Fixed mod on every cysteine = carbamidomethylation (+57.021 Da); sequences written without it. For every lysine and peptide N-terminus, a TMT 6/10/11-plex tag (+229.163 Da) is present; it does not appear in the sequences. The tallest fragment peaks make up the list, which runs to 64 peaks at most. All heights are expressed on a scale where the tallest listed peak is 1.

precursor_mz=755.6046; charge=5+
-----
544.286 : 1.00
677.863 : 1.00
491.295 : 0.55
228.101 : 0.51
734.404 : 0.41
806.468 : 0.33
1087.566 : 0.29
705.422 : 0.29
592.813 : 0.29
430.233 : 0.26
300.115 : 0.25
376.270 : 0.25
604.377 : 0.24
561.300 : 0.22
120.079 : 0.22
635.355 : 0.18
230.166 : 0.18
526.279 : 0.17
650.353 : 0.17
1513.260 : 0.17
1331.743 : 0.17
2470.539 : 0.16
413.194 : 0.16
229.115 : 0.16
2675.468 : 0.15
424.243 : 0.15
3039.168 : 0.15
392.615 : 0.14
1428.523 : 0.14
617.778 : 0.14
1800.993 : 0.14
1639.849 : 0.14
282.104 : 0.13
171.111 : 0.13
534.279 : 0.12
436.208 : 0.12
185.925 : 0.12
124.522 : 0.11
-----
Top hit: GHHVAQLDPLGILDADLDSFVPSDLITTIDK
Reliability: fairly high, 90%
Mods: only the fixed ones
Elemental formula: C164[13C]8H275N39[15N]2O53
Calculated mass: 3773.0293 Da
Error: -11.3 ppm
Intensity explained: 72%
Bonds covered: 13 of 30
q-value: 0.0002
Organism: Mus musculus
Observed mass: 3772.987 Da
Peaks accounted for:
  120.08 imm F
  171.11 internal VA
  229.12 internal LD
  230.17 intact tag
  282.10 internal PSD-H2O
  300.12 internal PSD
  376.27 y(1)
  413.19 internal PSDL
  424.24 b(2)
  430.23 b(6)(2+)
  491.30 y(2)
  526.28 internal PSDLI
  544.29 b(8)(2+)
  561.30 b(3)
  592.81 b(9)(2+)
  604.38 y(3)
  677.86 b(11)(2+)
  705.42 y(4)
  734.40 b(12)(2+)
  806.47 y(5)
  1087.57 b(8)
  1331.74 y(10)

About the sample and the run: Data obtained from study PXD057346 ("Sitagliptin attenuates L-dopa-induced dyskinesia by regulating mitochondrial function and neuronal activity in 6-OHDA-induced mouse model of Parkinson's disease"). Taxon: Mus musculus. Sample conditions: run type: fraction series; material: striatum; mixed conditions: vehicle + L-dopa and sitagliptin + L-dopa; fraction: fraction 11. Enzymatic digestion was performed using trypsin. Mass spectrometer: Orbitrap Exploris 240. Fragmentation method: HCD.